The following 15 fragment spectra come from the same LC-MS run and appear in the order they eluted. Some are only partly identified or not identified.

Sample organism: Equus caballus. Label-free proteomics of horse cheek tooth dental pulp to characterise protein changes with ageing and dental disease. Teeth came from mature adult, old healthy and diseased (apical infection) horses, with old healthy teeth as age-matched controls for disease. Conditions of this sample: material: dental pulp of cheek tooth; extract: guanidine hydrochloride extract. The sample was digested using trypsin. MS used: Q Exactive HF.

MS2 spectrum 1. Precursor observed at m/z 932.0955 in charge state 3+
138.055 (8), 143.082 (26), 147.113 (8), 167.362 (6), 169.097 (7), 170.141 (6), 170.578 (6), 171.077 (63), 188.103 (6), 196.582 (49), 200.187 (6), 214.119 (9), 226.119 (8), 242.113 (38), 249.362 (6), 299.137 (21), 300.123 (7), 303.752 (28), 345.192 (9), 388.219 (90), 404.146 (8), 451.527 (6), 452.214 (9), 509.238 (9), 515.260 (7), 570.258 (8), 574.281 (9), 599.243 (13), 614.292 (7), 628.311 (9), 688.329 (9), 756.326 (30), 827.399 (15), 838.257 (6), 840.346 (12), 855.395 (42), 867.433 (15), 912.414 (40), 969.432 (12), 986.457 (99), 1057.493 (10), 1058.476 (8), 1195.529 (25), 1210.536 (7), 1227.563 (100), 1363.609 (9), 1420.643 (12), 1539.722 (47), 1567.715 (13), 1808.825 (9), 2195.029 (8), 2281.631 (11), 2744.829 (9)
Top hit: GGP[+15.9949]GERGEVGP[+15.9949]P[+15.9949]GPAGFP[+15.9949]GAP[+15.9949]GQNGEP[+15.9949]GAK
Match confidence: speculative, 35%
Peak labels:
143.082: internal-GP[+15.9949]-CO
147.113: y1
169.097: internal-PA
171.077: internal-GP[+15.9949]
226.119: internal-GPA
242.113: internal-P[+15.9949]GA
299.137: internal-P[+15.9949]GQ
388.219: y4
452.214: internal-P[+15.9949]P[+15.9949]GPA
509.238: internal-P[+15.9949]P[+15.9949]GPAG
570.258: b6
574.281: y6
599.243: internal-P[+15.9949]GQNGE
614.292: y13 2+
688.329: y7
756.326: b8
827.399: a9
855.395: b9
912.414: b10
969.432: y10-NH3
986.457: y10
1057.493: y11
1195.529: b13
1210.536: y13-NH3
1227.563: y13
1363.609: b15
1420.643: b16
1539.722: a17
1567.715: b17
1808.825: b20

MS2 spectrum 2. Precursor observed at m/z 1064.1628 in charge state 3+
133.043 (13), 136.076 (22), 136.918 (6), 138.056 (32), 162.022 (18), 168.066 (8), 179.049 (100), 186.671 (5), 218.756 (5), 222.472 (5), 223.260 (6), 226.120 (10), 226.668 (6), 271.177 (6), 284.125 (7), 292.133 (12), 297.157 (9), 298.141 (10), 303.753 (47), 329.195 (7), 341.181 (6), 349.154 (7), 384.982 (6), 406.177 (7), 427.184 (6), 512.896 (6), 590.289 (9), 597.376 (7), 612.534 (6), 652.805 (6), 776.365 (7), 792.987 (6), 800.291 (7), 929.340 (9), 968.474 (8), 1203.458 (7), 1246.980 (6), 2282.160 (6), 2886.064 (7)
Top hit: KKPAATPQATPEGTTAAPAEEEEDEYAGGLC[+57.0215] selected as M+1
Match confidence: tentative, 60%
Peak labels:
133.043: imm. C(cam)
136.076: imm. Y
179.049: y1
284.125: internal-PEG
292.133: y2
297.157: internal-PQA
298.141: internal-PAE
341.181: internal-PAAT
349.154: y3
406.177: y4
427.184: internal-PAEE
597.376: b6

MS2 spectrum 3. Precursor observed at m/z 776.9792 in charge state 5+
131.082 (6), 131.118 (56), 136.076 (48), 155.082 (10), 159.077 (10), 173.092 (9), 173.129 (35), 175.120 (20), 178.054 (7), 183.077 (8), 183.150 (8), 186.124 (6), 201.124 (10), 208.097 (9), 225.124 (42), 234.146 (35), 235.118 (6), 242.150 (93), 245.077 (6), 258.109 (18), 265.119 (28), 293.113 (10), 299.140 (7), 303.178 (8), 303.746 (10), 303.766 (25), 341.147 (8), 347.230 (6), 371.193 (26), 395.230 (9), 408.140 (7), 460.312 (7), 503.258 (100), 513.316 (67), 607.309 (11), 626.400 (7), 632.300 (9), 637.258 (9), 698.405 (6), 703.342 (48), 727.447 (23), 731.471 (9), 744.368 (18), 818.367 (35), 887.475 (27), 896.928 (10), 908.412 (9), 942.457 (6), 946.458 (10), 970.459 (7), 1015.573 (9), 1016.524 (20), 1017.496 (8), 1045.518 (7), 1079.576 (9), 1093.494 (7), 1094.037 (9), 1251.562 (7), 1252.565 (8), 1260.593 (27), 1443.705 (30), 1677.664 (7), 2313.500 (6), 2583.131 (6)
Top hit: LQEAGTGQSPEDHASLAPPLSPDHPSLEAKDAEPSGSR selected as M+2
Match confidence: good, 90%
Theoretical neutral mass: 3877.8355 Da | Explained intensity: 42% | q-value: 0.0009
Peak labels:
175.120: y1
225.124: b2-NH3
242.150: b2
258.109: internal-EAG
371.193: b3
395.230: internal-PPLS
503.258: y5
607.309: internal-PPLSPD
632.300: y6
637.258: internal-PEDHAS
703.342: y7
818.367: y8
896.928: y17 2+
946.458: y9
1017.496: y10
1045.518: y20 2+
1094.037: y21 2+
1443.705: y14

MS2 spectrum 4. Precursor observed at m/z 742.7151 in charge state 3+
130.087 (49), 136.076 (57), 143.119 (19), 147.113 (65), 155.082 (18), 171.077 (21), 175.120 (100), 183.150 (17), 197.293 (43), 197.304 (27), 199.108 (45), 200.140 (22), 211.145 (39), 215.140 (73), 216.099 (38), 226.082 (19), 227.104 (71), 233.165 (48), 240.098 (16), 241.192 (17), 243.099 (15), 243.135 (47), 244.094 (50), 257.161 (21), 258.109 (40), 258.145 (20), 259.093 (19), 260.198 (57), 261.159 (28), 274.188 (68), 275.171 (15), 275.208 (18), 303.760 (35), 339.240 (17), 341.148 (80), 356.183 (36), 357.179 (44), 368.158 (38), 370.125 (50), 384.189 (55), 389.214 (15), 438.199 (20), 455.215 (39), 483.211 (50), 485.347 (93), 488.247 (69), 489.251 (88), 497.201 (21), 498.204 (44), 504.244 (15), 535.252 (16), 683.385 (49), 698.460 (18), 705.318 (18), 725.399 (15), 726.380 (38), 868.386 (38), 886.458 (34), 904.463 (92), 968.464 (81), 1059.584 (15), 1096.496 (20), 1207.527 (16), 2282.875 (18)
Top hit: LEPENPPPYEETMNVPLKK selected as M+1
Match confidence: good, 90%
Theoretical neutral mass: 2224.1086 Da | Explained intensity: 18% | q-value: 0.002
Peak labels:
130.087: y1-NH3
136.076: imm. Y
147.113: y1
215.140: a2
243.135: b2
275.208: y2
485.347: y4
698.460: y6
1059.584: y9

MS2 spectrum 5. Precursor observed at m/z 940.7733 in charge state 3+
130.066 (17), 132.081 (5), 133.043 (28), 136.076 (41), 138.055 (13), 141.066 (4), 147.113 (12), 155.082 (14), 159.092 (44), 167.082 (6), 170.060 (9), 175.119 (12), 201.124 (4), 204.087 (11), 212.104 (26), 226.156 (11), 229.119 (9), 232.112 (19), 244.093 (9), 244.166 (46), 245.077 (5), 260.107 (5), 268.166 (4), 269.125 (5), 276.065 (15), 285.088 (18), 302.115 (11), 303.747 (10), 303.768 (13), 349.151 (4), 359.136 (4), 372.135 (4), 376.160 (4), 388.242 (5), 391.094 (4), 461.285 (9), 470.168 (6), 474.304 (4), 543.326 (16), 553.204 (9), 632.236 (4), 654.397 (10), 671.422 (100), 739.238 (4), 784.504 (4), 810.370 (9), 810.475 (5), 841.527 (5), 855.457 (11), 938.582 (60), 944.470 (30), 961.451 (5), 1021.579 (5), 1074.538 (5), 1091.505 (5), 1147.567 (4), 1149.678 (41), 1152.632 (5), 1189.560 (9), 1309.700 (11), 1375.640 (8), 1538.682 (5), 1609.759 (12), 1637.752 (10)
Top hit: WDGQTAIC[+57.0215]DDGAGYC[+57.0215]PNPGIPLGTRK selected as M+1
Match confidence: good, 90%
Theoretical neutral mass: 2818.2803 Da | Explained intensity: 55% | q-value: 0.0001
Peak labels:
133.043: imm. C(cam)
136.076: imm. Y
147.113: y1
155.082: internal-PG
159.092: imm. W
212.104: internal-PN
244.093: internal-DGA
268.166: internal-PGI
269.125: internal-NPG
276.065: internal-C[+57.0215]D
302.115: b2
349.151: internal-GAGY
359.136: b3
372.135: internal-C[+57.0215]PN
391.094: internal-C[+57.0215]DD
461.285: y4
470.168: b4-NH3
654.397: y6-NH3
671.422: y6
784.504: y7
841.527: y8
938.582: y9
1149.678: y11
1309.700: y12

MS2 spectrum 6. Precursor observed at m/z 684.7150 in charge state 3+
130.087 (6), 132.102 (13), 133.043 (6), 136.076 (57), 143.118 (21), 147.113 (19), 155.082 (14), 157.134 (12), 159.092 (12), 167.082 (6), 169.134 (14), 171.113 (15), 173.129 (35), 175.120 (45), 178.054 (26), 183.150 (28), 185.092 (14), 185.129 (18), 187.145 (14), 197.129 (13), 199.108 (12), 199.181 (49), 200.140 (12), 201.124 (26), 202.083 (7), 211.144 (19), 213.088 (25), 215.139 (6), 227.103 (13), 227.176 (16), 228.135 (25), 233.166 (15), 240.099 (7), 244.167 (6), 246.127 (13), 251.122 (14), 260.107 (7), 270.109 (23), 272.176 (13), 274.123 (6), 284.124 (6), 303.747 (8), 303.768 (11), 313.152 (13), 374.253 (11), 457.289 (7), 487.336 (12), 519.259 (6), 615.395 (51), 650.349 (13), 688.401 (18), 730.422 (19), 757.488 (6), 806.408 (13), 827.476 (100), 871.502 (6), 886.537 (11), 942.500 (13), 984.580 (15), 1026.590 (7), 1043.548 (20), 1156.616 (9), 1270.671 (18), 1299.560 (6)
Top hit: LLGPDATINLTDPDGALAKR selected as M+1
Match confidence: firm, 99%
Theoretical neutral mass: 2050.1059 Da | Explained intensity: 36% | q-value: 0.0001
Peak labels:
175.120: y1
199.181: a2
227.176: b2
270.109: internal-GPD
284.124: internal-PDA
374.253: y3
487.336: y4
615.395: y6
650.349: b7-H2O
730.422: y7
827.476: y8
942.500: y9
1043.548: y10
1270.671: y12

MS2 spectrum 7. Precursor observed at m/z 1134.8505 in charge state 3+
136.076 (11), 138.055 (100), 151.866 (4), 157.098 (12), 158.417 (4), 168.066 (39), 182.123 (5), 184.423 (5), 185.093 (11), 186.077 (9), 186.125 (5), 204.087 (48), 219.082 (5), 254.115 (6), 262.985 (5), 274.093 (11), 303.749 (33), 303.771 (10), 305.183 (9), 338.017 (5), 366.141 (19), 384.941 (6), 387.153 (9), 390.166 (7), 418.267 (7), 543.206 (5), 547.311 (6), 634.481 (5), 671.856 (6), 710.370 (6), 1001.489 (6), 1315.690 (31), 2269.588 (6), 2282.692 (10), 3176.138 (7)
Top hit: SPSDSSYPYETIEKTTESPEDGGYAYEITGK selected as M+1
Match confidence: tentative, 60%
Peak labels:
136.076: imm. Y
157.098: a2
185.093: b2
186.125: y2-H2O
254.115: b3-H2O
305.183: y3
387.153: b4
418.267: y4
543.206: b6-H2O
547.311: y5
710.370: y6
1001.489: y9

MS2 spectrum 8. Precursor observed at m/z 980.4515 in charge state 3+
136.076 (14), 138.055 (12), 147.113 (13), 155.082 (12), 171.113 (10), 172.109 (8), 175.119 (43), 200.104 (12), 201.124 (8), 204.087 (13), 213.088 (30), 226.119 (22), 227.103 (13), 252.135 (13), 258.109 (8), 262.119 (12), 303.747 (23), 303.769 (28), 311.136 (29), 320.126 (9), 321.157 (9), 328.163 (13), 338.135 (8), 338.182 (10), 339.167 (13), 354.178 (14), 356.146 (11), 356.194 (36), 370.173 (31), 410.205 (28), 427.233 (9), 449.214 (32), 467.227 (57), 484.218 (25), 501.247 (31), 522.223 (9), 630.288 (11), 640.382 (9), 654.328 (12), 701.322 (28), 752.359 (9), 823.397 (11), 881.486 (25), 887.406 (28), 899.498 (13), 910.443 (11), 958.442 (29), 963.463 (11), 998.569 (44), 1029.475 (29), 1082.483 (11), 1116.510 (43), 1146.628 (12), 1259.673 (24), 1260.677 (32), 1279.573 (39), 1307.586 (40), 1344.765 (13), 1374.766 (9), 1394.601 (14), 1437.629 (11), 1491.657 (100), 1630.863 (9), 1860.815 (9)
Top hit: QAQVASGGGPGAPPGSQPDYSAAWAEYYR selected as M+1
Match confidence: good, 90%
Alternatives: QAQVASGGGPGAPPGSQ[+0.9840]PDYSAAWAEYYR - speculative, 5%
Theoretical neutral mass: 2937.3318 Da | Explained intensity: 59% | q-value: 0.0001
Peak labels, assuming the first:
136.076: imm. Y
155.082: internal-GP
171.113: internal-VA
172.109: a2
175.119: y1
200.104: b2
213.088: internal-PD
226.119: internal-QP
252.135: internal-PPG
311.136: b3-NH3
321.157: y2-NH3
328.163: b3
338.182: y2
339.167: internal-PPGS
370.173: internal-PGSQ
410.205: b4-NH3
427.233: b4
467.227: internal-PPGSQ
484.218: y3-NH3
501.247: y3
630.288: y4
701.322: y5
887.406: y6
910.443: b11
958.442: y7
963.463: b12-H2O
1029.475: y8
1116.510: y9
1279.573: y10
1394.601: y11
1491.657: y12
1860.815: y16

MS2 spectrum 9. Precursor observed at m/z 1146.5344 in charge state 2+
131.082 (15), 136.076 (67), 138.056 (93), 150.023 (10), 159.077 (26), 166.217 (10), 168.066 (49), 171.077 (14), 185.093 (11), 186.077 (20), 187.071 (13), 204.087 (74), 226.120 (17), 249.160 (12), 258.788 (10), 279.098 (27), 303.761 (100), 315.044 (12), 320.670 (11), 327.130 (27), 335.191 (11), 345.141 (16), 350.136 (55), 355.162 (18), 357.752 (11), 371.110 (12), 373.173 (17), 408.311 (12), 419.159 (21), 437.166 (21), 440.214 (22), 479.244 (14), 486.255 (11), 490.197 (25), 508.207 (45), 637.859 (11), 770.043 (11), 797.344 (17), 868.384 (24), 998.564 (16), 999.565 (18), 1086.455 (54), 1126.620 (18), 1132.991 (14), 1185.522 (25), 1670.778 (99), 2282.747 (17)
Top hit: SAYDALPSSTIVSMASC[+57.0215]ASGSTK selected as M+1
Match confidence: good, 90%
Theoretical neutral mass: 2290.0457 Da | Explained intensity: 44% | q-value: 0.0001
Peak labels:
131.082: a2
136.076: imm. Y
159.077: b2
335.191: y3
350.136: internal-AYD
373.173: internal-PSST
419.159: b4-H2O
437.166: b4
479.244: y5
486.255: internal-PSSTI
490.197: b5-H2O
508.207: b5
797.344: y8
868.384: y9
1086.455: y11
1185.522: y12
1670.778: y17

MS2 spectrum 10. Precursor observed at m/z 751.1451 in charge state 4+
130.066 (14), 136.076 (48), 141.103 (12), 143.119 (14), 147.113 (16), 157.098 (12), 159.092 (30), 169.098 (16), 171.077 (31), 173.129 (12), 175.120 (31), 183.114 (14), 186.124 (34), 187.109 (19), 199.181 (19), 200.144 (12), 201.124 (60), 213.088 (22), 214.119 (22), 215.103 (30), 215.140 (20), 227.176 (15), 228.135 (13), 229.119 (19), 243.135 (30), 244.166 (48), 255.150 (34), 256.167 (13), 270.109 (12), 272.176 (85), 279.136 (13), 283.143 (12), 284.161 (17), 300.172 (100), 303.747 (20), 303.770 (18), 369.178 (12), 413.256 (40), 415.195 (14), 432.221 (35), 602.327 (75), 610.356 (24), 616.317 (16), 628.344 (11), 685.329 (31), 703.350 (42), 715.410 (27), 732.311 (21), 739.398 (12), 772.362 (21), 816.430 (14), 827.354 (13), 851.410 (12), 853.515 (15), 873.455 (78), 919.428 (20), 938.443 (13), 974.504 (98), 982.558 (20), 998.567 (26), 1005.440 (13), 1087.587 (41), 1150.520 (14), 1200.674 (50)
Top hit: VDLEAPSLGVHMESPDLNIEGPDVKIPK selected as M+2
Match confidence: tentative, 60%
Peak labels:
147.113: y1
187.109: a2
215.103: b2
244.166: y2
616.317: b12-H2O 2+
853.515: y8
982.558: y9

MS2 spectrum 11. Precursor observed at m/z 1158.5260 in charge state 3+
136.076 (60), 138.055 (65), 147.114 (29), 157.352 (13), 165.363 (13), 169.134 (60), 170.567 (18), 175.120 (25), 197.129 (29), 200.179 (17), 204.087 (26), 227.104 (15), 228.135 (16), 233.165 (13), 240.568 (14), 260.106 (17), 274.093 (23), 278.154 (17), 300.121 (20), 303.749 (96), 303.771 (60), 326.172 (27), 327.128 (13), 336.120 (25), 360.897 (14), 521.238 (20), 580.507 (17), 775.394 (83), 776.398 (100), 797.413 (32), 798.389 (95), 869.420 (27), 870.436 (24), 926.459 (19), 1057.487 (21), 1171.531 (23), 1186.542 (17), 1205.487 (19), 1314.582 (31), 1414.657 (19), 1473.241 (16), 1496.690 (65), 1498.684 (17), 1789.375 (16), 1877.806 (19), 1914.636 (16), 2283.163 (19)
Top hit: LERSPVDESGDEVQ[+0.9840]YGDVPVENGMAPFFEMK selected as M+1
Match confidence: good, 85%
Theoretical neutral mass: 3471.5487 Da | Explained intensity: 36%
Peak labels:
136.076: imm. Y
147.114: y1
260.106: internal-GMA
278.154: y2
326.172: internal-PVE
336.120: internal-YGD
521.238: internal-PFFE
797.413: b7
798.389: y6
869.420: y7
926.459: b8
1057.487: y9
1171.531: y10
1314.582: b12
1496.690: y13
1877.806: b17

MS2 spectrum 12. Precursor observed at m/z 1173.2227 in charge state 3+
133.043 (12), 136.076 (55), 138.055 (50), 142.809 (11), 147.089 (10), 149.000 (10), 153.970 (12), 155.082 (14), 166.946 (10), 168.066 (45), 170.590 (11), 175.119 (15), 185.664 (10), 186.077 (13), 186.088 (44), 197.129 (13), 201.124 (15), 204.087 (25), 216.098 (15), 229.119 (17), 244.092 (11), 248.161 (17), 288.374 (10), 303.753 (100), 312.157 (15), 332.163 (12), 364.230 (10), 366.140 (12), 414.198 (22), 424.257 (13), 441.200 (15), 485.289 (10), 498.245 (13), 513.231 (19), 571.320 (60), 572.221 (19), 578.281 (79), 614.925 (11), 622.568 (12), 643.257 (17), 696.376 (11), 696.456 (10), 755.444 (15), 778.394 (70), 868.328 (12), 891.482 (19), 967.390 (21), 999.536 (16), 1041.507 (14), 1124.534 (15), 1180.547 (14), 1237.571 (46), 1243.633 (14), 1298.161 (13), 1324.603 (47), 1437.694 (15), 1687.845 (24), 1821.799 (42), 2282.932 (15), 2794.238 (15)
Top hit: ANLDPSNVDSLFYAAQSSQALSGC[+57.0215]EISISNETK selected as M+1
Match confidence: fair, 70%
Alternatives: ANLDPSN[+0.9840]VDSLFYAAQSSQALSGC[+57.0215]EISISNETK - speculative, 10%
Peak labels, assuming the first:
133.043: imm. C(cam)
136.076: imm. Y
186.088: b2
248.161: y2
414.198: b4
513.231: internal-PSNVD
578.281: y5
778.394: y7
891.482: y8
1180.547: y10
1237.571: y11
1324.603: y12
1437.694: y13

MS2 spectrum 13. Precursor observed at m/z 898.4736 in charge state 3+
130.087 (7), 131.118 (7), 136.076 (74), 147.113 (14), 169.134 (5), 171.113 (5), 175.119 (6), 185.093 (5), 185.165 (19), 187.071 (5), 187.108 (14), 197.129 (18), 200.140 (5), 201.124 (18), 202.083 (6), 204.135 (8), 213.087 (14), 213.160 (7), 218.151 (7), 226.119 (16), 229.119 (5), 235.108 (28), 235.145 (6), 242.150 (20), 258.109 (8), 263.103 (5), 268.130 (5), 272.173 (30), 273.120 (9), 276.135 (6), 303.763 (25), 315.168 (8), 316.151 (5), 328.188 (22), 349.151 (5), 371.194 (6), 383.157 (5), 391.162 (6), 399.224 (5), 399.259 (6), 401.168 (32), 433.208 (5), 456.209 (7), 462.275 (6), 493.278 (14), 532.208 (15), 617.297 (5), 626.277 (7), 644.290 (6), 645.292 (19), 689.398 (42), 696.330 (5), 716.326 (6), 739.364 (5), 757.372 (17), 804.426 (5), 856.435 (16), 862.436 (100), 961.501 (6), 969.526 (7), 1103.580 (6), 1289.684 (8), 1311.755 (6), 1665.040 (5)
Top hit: IQETGDIVISNAYVDLVPTSDMLAK selected as M+1
Match confidence: good, 85%
Theoretical neutral mass: 2691.3677 Da | Explained intensity: 52% | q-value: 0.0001
Peak labels:
130.087: y1-NH3
136.076: imm. Y
147.113: y1
200.140: y2-H2O
201.124: y2-NH3
218.151: y2
242.150: b2
273.120: internal-SNA
315.168: internal-ISN
328.188: internal-DIV
349.151: internal-NAY
371.194: b3
401.168: internal-PTSD
462.275: y4
532.208: internal-PTSDM
626.277: b6-H2O
644.290: b6
645.292: internal-PTSDML
739.364: b7-H2O
757.372: b7
856.435: b8
862.436: y8
961.501: y9
969.526: b9

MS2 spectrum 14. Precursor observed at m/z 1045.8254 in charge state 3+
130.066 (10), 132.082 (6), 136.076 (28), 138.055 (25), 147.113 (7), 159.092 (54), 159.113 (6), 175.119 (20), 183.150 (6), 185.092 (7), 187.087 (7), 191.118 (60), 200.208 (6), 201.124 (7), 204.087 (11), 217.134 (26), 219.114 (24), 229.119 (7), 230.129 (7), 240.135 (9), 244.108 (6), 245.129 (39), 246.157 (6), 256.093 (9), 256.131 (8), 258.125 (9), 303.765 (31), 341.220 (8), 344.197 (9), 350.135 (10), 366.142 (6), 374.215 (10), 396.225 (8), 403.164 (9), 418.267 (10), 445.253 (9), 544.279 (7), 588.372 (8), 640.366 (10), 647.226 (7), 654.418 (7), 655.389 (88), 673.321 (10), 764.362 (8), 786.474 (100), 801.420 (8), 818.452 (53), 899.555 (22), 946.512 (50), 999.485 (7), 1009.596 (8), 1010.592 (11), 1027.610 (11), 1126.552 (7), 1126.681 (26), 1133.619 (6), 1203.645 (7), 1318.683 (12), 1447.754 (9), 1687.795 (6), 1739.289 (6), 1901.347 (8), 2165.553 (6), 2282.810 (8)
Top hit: AWEEGLDWC[+57.0215]NAGWLQDASVQYPIAQAR selected as M+1
Match confidence: good, 85%
Theoretical neutral mass: 3133.4352 Da | Explained intensity: 35% | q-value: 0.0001
Peak labels:
136.076: imm. Y
159.092: imm. W
175.119: y1
230.129: a2
246.157: y2
258.125: b2
374.215: y3
445.253: y4
655.389: y6
801.420: y7-NH3
818.452: y7
946.512: y8
1203.645: y11
1318.683: y12

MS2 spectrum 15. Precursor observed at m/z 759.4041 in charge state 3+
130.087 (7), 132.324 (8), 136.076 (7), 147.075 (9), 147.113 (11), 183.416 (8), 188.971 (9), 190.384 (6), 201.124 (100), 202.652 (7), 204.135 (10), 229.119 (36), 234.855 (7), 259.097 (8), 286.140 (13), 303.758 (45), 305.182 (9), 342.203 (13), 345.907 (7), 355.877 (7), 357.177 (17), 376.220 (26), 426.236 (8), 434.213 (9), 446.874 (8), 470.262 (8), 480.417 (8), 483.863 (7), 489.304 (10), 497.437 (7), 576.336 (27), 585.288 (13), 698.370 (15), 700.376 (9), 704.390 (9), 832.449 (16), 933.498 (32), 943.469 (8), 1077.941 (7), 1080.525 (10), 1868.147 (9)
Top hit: DLGADIILDMATLTGAQSIATGK selected as M+1
Match confidence: firm, 98%
Theoretical neutral mass: 2274.1777 Da | Explained intensity: 62% | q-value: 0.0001
Peak labels:
130.087: y1-NH3
147.113: y1
201.124: a2
204.135: y2
229.119: b2
286.140: b3
305.182: y3
342.203: internal-DII
357.177: b4
376.220: y4
489.304: y5
576.336: y6
585.288: b6
698.370: b7
704.390: y7
832.449: y9
933.498: y10